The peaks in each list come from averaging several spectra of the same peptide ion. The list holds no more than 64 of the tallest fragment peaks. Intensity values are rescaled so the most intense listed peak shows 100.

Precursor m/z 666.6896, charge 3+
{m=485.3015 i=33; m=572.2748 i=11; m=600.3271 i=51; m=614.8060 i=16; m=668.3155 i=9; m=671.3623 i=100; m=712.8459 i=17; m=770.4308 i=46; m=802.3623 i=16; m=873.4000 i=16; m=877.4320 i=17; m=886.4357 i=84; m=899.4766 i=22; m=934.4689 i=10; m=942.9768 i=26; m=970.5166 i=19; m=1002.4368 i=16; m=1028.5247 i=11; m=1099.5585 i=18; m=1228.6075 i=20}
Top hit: ILSFLHSTEAEVADGPAIK
Match probability: 0.99
Other candidates: none close
Calculated mass: 1997.0470 Da | Explained intensity: 84% | Backbone bonds with an ion: 9 of 18
Assignments: 671.3623: y7+, 886.4357: y17++, 600.3271: y6+, 770.4308: y8+, 485.3015: y5+, 942.9768: y18++, 1228.6075: b11+, 970.5166: y10+, 1099.5585: b10+, 712.8459: y14++, 877.4320: y17-H2O++, 614.8060: b11++, 1028.5247: b9+, 934.4689: y18-NH3++

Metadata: Source organism: Zea mays. Acquired with CID fragmentation.